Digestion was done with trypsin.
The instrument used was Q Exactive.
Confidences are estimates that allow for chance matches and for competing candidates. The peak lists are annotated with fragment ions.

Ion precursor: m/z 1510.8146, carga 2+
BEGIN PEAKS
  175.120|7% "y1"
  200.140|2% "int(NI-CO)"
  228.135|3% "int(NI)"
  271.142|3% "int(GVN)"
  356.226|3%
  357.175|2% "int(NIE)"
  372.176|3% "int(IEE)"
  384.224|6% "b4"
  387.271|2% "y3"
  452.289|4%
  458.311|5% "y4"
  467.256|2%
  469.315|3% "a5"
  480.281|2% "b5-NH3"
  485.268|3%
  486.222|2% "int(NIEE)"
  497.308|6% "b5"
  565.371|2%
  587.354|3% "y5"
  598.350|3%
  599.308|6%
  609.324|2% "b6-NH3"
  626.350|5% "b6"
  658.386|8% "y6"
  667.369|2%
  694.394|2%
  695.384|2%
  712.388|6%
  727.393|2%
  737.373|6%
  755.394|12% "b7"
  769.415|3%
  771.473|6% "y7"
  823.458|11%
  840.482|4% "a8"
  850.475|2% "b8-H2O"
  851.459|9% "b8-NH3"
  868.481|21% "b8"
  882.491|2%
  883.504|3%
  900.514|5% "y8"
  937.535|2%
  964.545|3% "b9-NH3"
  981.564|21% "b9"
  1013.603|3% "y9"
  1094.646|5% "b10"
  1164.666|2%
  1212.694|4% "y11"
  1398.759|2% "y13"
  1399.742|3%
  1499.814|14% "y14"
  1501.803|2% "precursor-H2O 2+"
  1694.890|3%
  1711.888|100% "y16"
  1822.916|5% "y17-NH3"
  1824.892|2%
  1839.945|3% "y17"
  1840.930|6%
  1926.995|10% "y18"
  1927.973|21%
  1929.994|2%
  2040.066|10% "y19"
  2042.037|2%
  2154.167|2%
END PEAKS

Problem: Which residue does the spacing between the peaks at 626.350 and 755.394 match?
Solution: For a gap of 129.044, the match is glutamate (E), with residue mass 129.043.

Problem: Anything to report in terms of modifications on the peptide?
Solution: None.

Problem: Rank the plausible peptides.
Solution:
  LGVNIEELLLSQPDTGEQALEIAEALVR - almost certain

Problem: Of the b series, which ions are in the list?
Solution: b4, b5, b6, b7, b8, b9 and b10.

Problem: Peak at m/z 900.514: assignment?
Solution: At m/z 900.514 the ion is y8, which denotes the last 8 residues (EIAEALVR), charge 1+.

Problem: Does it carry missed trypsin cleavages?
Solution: Zero missed sites.

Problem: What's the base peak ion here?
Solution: The ion y16 gives the peak at m/z 1711.888; it corresponds to the last 16 residues (PDTGEQALEIAEALVR), charge 1+.